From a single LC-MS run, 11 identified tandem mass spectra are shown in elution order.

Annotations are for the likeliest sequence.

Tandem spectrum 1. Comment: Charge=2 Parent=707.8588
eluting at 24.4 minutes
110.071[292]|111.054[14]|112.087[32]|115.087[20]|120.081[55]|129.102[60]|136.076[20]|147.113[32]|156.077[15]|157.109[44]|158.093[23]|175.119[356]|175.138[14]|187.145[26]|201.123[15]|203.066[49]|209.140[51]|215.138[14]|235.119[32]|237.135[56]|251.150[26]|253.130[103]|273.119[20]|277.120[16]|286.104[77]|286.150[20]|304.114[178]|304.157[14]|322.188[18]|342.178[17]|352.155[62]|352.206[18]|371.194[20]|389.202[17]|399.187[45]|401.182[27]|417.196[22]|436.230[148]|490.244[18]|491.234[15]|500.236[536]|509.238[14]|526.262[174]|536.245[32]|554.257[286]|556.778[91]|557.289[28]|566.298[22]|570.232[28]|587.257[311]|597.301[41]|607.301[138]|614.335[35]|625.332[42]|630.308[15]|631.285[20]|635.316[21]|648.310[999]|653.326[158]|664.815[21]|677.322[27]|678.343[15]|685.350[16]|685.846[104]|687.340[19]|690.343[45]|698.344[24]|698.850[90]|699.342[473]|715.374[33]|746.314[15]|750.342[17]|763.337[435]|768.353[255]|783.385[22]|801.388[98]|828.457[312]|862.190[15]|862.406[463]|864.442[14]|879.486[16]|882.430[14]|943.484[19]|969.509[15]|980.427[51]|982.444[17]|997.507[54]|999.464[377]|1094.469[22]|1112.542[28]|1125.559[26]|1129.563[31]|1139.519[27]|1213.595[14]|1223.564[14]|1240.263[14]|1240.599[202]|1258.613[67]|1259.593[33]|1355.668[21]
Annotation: 175.119 is y1, 715.374 is y6, 828.457 is y7, 943.484 is y8, 1129.563 is y9, 1258.613 is y10, 286.150 is b2, 587.257 is b4, 801.388 is b6, 997.507 is b8, 1125.559 is b9, 1240.599 is b10, 157.109 is y1-H2O, 158.093 is y1-NH3, 273.119 is y2-NH3, 401.182 is y3-NH3, 597.301 is y5-NH3, 698.344 is y6-NH3, 1112.542 is y9-NH3, 556.778 is y9-NH3²⁺, 570.232 is b4-NH3, 783.385 is b6-H2O, 1223.564 is b10-NH3, 969.509 is a8, 698.850 is precursor-H2O²⁺, 699.342 is precursor-NH3²⁺, 112.087 is imm R-NH3
Sequence: REWDLTPVQDR (0.99)

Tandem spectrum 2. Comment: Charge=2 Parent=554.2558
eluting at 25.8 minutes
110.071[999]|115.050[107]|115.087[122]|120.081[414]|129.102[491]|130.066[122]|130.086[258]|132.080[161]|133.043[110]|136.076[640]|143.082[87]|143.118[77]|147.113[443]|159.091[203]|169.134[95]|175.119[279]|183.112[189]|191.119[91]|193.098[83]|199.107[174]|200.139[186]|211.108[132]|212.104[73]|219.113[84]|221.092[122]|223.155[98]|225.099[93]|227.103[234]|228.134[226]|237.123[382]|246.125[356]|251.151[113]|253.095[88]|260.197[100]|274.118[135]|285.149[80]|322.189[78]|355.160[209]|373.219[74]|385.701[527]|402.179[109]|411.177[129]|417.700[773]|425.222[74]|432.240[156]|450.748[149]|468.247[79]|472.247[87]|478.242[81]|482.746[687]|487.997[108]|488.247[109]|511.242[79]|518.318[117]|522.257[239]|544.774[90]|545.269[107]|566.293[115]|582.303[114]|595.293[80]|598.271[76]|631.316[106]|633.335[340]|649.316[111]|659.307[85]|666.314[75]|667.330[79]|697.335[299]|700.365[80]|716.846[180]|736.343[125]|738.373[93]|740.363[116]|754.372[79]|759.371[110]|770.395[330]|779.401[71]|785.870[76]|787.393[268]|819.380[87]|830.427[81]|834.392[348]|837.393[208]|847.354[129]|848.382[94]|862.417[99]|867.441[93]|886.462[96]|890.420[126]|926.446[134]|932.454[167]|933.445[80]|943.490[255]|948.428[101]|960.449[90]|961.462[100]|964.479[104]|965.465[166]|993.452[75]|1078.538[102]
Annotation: 175.119 is y1, 322.189 is y2, 582.303 is y4, 697.335 is y5, 834.392 is y6, 417.700 is y6²⁺, 274.118 is b2, 411.177 is b3, 633.335 is y5-CH4SO, 770.395 is y6-CH4SO, 385.701 is y6-CH4SO²⁺, 246.125 is a2, 522.257 is precursor-CH4SO²⁺, 110.071 is imm H, 120.081 is imm F, 159.091 is imm W
Sequence: SWHDM[Oxidation]LFR (0.95)
Probably mixed in: INPEQLQTSSHFMK/3 at m/z 553.94, with 147.113 is y1, 228.134 is b2, 425.222 is y3, 649.316 is y5, 736.343 is y6, 837.393 is y7, 1078.538 is y9

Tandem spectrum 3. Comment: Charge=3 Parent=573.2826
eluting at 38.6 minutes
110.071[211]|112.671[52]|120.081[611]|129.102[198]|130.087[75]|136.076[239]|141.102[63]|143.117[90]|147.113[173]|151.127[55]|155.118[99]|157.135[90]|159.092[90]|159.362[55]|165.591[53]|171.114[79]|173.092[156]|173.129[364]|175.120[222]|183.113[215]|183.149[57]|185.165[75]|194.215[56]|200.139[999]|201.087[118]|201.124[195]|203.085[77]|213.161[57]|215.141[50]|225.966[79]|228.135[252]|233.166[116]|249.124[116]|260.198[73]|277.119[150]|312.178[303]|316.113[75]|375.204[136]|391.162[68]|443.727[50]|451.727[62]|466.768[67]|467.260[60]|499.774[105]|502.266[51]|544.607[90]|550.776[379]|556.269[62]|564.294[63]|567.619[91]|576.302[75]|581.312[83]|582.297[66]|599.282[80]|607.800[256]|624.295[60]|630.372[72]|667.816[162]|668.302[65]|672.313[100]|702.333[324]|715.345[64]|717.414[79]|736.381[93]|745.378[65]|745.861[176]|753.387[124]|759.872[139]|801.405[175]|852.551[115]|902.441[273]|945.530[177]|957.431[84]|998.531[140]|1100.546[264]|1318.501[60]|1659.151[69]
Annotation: 175.120 is y1, 312.178 is y2, 702.333 is y5, 801.405 is y6, 902.441 is y7, 451.727 is y7²⁺, 1100.546 is y9, 550.776 is y9²⁺, 607.800 is y10²⁺, 672.313 is y11²⁺, 745.861 is y12²⁺, 228.135 is b2, 375.204 is b3, 715.345 is b6, 556.269 is y4-H2O, 599.282 is y10-NH3²⁺, 200.139 is a2, 173.129 is internal TV-CO, 183.113 is internal TV-H2O, 201.124 is internal TV, 249.124 is internal FE-CO, 277.119 is internal FE, 391.162 is internal FEN, 110.071 is imm H, 120.081 is imm F
Sequence: NLFENPTTVQFDHR (0.99)

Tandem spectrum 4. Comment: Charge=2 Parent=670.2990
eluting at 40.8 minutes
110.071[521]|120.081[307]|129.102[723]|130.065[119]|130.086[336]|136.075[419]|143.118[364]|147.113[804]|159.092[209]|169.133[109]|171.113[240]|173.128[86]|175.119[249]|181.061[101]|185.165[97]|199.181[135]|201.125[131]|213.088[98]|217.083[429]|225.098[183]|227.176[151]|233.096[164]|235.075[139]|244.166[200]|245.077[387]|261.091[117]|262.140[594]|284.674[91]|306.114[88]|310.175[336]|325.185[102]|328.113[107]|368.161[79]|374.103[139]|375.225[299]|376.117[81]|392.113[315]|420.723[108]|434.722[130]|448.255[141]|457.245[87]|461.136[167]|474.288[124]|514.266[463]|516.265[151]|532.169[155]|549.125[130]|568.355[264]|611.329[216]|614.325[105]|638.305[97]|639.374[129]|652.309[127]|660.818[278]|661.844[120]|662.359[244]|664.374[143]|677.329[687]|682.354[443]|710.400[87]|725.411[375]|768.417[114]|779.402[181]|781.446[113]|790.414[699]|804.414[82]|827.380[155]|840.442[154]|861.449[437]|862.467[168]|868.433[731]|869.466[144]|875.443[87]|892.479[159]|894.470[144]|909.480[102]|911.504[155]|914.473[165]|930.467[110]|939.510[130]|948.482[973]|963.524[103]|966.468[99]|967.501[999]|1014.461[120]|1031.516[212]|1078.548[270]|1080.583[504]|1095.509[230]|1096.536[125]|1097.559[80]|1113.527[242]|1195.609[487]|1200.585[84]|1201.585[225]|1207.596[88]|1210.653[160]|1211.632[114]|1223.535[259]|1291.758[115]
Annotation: 147.113 is y1, 310.175 is y2, 457.245 is y3, 514.266 is y4, 677.329 is y5, 790.414 is y6, 861.449 is y7, 948.482 is y8, 1095.509 is y9, 245.077 is b2, 392.113 is b3, 129.102 is y1-H2O, 130.086 is y1-NH3, 930.467 is y8-H2O, 1031.516 is y9-CH4SO, 328.113 is b3-CH4SO, 374.103 is b3-H2O, 461.136 is b4-H2O, 532.169 is b5-H2O, 217.083 is a2, 306.114 is internal M[Oxidation]SA, 368.161 is internal YGF, 120.081 is imm F, 136.075 is imm Y
Sequence: DEM[Oxidation]SALYGFYK (0.99)

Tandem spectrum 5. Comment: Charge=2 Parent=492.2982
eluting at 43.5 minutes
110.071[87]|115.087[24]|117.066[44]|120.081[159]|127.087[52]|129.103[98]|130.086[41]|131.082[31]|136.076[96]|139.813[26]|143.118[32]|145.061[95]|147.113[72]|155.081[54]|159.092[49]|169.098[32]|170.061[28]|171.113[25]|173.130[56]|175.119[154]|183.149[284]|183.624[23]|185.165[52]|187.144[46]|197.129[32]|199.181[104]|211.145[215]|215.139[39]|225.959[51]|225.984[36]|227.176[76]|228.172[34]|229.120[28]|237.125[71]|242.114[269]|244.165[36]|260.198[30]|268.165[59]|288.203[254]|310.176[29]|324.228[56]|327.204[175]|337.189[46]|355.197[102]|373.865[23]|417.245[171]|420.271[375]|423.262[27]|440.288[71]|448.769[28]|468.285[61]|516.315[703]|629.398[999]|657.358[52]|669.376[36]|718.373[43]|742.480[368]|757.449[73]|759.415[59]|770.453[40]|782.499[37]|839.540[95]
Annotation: 175.119 is y1, 288.203 is y2, 417.245 is y3, 516.315 is y4, 629.398 is y5, 742.480 is y6, 839.540 is y7, 420.271 is y7²⁺, 145.061 is b2, 242.114 is b3, 355.197 is b4, 468.285 is b5, 337.189 is b4-H2O, 117.066 is a2, 327.204 is a4, 440.288 is a5, 127.087 is internal GP-CO, 155.081 is internal GP, 183.149 is internal PL-CO, 199.181 is internal LL-CO, 211.145 is internal PL, 227.176 is internal LL, 229.120 is internal VE, 268.165 is internal GPL, 324.228 is internal PLL
Sequence: SGPLLVELR (0.99)

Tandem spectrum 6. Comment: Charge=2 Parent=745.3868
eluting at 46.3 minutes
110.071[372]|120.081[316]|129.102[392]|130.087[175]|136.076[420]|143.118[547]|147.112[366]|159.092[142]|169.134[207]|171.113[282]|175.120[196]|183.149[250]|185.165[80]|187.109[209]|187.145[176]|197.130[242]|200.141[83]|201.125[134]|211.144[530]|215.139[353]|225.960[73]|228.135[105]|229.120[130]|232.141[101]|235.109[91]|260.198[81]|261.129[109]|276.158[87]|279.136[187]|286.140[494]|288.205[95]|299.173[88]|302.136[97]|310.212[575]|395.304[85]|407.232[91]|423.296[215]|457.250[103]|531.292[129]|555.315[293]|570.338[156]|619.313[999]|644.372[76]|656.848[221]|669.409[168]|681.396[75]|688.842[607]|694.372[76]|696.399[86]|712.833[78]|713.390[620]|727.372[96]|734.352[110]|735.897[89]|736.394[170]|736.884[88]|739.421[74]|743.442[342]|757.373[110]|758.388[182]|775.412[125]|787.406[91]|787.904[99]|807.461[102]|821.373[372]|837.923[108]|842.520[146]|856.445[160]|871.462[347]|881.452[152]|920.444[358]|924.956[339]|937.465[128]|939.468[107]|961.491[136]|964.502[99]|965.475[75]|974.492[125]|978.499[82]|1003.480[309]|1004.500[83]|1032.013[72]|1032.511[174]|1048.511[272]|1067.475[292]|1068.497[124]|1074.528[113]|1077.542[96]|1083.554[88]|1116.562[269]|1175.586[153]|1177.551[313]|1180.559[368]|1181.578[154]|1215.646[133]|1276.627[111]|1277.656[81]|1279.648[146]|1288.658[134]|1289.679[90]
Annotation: 147.112 is y1, 260.198 is y2, 407.232 is y3, 619.313 is y5, 734.352 is y6, 821.373 is y7, 920.444 is y8, 1067.475 is y9, 1180.559 is y10, 1279.648 is y11, 688.842 is y12²⁺, 211.144 is b2, 310.212 is b3, 423.296 is b4, 570.338 is b5, 669.409 is b6, 871.462 is b8, 1083.554 is b10, 129.102 is y1-H2O, 130.087 is y1-NH3, 555.315 is y5-CH4SO, 757.373 is y7-CH4SO, 856.445 is y8-CH4SO, 1003.480 is y9-CH4SO, 1116.562 is y10-CH4SO, 656.848 is y12-CH4SO²⁺, 807.461 is b8-CH4SO, 183.149 is a2, 395.304 is a4, 713.390 is precursor-CH4SO²⁺, 736.394 is precursor-H2O²⁺, 736.884 is precursor-NH3²⁺, 302.136 is internal VSD, 457.250 is internal PVLM[Oxidation]
Sequence: LPVLM[Oxidation]VSDPDM[Oxidation]IK (0.99)

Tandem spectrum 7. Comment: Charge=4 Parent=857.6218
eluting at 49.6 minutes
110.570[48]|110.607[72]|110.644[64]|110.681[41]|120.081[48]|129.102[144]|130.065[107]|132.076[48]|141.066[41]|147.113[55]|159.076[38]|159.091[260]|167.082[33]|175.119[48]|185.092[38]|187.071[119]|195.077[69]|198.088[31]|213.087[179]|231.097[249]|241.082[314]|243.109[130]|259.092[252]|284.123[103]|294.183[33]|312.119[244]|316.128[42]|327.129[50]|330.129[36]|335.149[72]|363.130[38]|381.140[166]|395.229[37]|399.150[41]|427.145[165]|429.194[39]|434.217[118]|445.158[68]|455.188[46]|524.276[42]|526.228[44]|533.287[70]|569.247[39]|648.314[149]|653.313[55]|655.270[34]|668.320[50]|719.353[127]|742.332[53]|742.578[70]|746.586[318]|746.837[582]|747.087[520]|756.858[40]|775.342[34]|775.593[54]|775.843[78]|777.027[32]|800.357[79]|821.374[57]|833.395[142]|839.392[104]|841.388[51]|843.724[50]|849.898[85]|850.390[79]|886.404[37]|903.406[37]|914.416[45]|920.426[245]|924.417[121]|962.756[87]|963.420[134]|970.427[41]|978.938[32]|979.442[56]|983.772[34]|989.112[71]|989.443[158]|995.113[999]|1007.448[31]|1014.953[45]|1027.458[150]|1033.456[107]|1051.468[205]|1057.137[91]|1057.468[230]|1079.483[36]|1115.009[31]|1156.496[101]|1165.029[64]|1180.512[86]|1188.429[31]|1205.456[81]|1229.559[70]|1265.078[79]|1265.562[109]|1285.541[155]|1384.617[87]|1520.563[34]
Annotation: 147.113 is y1, 294.183 is y2, 395.229 is y3, 524.276 is y4, 653.313 is y5, 839.392 is y6, 970.427 is y7, 1027.458 is y8, 1156.496 is y9, 1285.541 is y10, 1384.617 is y11, 756.858 is y12²⁺, 821.374 is y13²⁺, 1014.953 is y16²⁺, 1165.029 is y19²⁺, 777.027 is y19³⁺, 1229.559 is y20²⁺, 1265.078 is y21²⁺, 843.724 is y21³⁺, 886.404 is y22³⁺, 924.417 is y23³⁺, 962.756 is y24³⁺, 995.113 is y25³⁺, 1033.456 is y26³⁺, 775.342 is y26⁴⁺, 1057.137 is y27³⁺, 259.092 is b2, 330.129 is b3, 445.158 is b4, 129.102 is y1-H2O, 241.082 is b2-H2O, 312.119 is b3-H2O, 427.145 is b4-H2O, 231.097 is a2, 159.076 is internal AD-CO, 185.092 is internal DP-CO, 187.071 is internal AD, 213.087 is internal DP, 243.109 is internal NQ, 284.123 is internal ADP, 316.128 is internal WE, 327.129 is internal PDN, 399.150 is internal ADPD, 455.188 is internal PDNQ, 526.228 is internal PDNQA, 655.270 is internal PDNQAE, 120.081 is imm F, 159.091 is imm W, 775.593 is y26⁴⁺ 13C, 775.843 is y26⁴⁺ 13C2, 1057.468 is y27³⁺ 13C
Sequence: EEADPDNQAETAKEEEEKVEEGMWEETFK (0.99)

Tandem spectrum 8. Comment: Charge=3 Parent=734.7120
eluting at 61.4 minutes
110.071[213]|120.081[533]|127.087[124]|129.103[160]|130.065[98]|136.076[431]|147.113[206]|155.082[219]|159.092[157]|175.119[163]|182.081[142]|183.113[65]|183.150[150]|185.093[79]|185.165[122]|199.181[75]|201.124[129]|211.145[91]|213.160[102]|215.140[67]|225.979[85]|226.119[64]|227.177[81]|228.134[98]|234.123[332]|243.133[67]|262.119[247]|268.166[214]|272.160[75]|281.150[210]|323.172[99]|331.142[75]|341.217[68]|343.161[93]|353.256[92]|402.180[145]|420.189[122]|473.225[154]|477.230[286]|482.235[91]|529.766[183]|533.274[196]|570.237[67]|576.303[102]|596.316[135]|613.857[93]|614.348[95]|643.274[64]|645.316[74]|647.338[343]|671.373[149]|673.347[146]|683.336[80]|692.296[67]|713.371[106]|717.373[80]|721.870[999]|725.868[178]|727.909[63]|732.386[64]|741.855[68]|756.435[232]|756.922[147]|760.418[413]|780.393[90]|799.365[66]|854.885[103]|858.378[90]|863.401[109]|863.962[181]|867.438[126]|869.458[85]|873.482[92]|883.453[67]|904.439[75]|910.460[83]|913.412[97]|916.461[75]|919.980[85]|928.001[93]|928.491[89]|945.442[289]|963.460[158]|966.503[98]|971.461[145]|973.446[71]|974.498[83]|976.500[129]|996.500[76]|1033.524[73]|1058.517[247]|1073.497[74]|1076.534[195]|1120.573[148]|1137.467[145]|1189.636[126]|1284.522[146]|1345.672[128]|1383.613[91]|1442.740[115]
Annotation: 147.113 is y1, 477.230 is y5, 576.303 is y6, 647.338 is y7, 760.418 is y8, 1033.524 is y10, 1120.573 is y11, 1345.672 is y13, 673.347 is y13²⁺, 1442.740 is y14, 721.870 is y14²⁺, 262.119 is b2, 420.189 is b4, 533.274 is b5, 129.103 is y1-H2O, 883.453 is y17-NH3²⁺, 331.142 is b3-H2O, 402.180 is b4-H2O, 234.123 is a2, 228.134 is internal AVG, 272.160 is internal SAI, 323.172 is internal PPQ, 341.217 is internal IIN, 570.237 is internal PPQSC[Carbamidomethyl], 120.081 is imm F
Sequence: NFSAIINPPQSC[Carbamidomethyl]ILAVGGSEK (0.99)

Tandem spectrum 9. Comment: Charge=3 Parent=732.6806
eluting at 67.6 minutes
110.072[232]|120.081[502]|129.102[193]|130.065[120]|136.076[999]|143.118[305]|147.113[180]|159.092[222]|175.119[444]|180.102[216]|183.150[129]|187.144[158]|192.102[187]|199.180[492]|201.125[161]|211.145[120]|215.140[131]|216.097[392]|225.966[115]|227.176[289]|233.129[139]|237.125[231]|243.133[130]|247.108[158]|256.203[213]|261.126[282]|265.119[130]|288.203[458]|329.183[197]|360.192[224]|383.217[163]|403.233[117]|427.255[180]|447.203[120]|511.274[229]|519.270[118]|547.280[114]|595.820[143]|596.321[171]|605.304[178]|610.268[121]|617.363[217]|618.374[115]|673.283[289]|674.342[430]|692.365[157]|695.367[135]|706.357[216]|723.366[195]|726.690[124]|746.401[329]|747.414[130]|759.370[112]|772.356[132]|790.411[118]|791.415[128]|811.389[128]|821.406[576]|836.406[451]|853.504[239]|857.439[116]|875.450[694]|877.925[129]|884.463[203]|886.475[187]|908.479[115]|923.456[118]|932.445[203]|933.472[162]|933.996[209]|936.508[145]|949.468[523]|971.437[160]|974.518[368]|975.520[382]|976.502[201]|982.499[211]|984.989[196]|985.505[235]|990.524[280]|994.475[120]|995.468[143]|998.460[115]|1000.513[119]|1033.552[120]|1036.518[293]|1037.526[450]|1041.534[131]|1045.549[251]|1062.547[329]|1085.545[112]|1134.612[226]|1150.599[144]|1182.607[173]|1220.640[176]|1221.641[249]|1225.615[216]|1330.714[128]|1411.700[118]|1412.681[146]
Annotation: 175.119 is y1, 383.217 is y3, 511.274 is y4, 674.342 is y5, 821.406 is y6, 949.468 is y7, 1062.547 is y8, 1225.615 is y9, 1411.700 is y10, 706.357 is y10²⁺, 836.406 is y12²⁺, 265.119 is b2, 971.437 is b7, 932.445 is y7-NH3, 247.108 is b2-H2O, 360.192 is b3-H2O, 237.125 is a2, 726.690 is precursor-H2O³⁺, 447.203 is internal PYW, 610.268 is internal PYWY, 110.072 is imm H, 120.081 is imm F, 136.076 is imm Y, 159.092 is imm W
Sequence: YTLM[Oxidation]PYWYLQFYQAHR (0.99)
Probably mixed in: IIEVSHWGNIAVEETIDLR/3 at m/z 732.05, with 227.176 is b2, 288.203 is y2, 403.233 is y3, 617.363 is y5, 875.450 is y7, 974.518 is y8, 1036.518 is b9, 1045.549 is y9, 1220.640 is b11

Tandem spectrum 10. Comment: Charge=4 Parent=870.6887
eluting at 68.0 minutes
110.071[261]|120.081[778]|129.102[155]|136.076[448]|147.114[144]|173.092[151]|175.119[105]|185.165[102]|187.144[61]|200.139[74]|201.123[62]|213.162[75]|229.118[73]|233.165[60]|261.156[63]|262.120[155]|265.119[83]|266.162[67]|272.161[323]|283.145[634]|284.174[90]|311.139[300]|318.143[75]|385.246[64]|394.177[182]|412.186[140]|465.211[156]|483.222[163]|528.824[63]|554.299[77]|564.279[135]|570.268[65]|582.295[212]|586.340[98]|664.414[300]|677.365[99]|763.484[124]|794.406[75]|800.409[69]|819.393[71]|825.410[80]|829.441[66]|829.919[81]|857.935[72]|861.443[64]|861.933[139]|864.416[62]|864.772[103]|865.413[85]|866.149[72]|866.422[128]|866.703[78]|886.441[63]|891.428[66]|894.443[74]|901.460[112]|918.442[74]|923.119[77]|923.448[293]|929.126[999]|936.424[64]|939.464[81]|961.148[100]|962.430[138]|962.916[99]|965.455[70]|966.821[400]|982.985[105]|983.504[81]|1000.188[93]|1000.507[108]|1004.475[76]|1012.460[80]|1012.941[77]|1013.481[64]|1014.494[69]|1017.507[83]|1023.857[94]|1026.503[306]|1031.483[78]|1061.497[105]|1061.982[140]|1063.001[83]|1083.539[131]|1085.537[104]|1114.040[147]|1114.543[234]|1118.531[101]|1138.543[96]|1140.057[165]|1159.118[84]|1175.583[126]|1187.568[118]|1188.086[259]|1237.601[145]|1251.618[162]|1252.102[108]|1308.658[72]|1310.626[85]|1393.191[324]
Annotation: 147.114 is y1, 284.174 is y2, 664.414 is y6, 763.484 is y7, 528.824 is y10²⁺, 586.340 is y11²⁺, 1085.537 is y19²⁺, 1114.040 is y20²⁺, 1187.568 is y21²⁺, 1393.191 is y25²⁺, 929.126 is y25³⁺, 966.821 is y26³⁺, 311.139 is b2, 412.186 is b3, 483.222 is b4, 582.295 is b5, 129.102 is y1-H2O, 266.162 is y2-H2O, 394.177 is b3-H2O, 465.211 is b4-H2O, 564.279 is b5-H2O, 677.365 is b6-H2O, 283.145 is a2, 554.299 is a5, 866.422 is precursor-NH3⁴⁺, 173.092 is internal TA, 185.165 is internal VI-CO, 201.123 is internal ID-CO, 213.162 is internal VI, 229.118 is internal ID, 262.120 is internal NF, 265.119 is internal YT, 272.161 is internal TAV, 385.246 is internal TAVI, 110.071 is imm H, 120.081 is imm F, 136.076 is imm Y, 1114.543 is y20²⁺ 13C
Sequence: FYTAVIPTNVFGPHDNFC[Carbamidomethyl]IDDGHVVPGLIHK (0.90)

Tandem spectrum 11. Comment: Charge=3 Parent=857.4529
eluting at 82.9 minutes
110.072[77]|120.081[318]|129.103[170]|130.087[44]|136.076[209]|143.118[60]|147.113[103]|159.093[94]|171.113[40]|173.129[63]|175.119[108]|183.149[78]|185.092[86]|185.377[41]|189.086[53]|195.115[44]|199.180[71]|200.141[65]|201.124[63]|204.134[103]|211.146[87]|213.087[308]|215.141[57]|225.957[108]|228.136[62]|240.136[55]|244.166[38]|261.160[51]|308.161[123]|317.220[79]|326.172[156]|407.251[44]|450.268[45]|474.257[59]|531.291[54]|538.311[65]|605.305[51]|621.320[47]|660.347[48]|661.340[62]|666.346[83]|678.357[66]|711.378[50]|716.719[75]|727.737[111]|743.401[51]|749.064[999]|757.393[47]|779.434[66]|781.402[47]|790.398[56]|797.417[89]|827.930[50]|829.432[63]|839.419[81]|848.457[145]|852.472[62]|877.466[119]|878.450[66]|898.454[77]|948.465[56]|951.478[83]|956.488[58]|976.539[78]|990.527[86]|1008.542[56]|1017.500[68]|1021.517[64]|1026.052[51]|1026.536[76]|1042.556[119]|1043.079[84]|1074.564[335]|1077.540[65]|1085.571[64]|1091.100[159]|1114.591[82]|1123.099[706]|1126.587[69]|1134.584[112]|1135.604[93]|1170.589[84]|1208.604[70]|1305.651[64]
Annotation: 147.113 is y1, 204.134 is y2, 317.220 is y3, 848.457 is y8, 976.539 is y9, 538.311 is y10²⁺, 660.347 is y12²⁺, 898.454 is y16²⁺, 990.527 is y18²⁺, 1026.052 is y19²⁺, 1074.564 is y20²⁺, 1123.099 is y21²⁺, 749.064 is y21³⁺, 213.087 is b2, 326.172 is b3, 129.103 is y1-H2O, 130.087 is y1-NH3, 1091.100 is y21-CH4SO²⁺, 1114.591 is y21-NH3²⁺, 308.161 is b3-H2O, 185.092 is a2, 240.136 is internal PAA, 450.268 is internal PPAAI, 120.081 is imm F
Sequence: DPLPPAAISEIFEDVKDM[Oxidation]GVLIGK (0.99)

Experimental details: The sample material stems from Scophthalmus maximus. The sample: material: liver lipid droplets; time: 48 hours post-injection; treatment: PBS injection (control). The proteins were cleaved with trypsin. The instrument in this experiment was Q Exactive HF; ions were fragmented by HCD.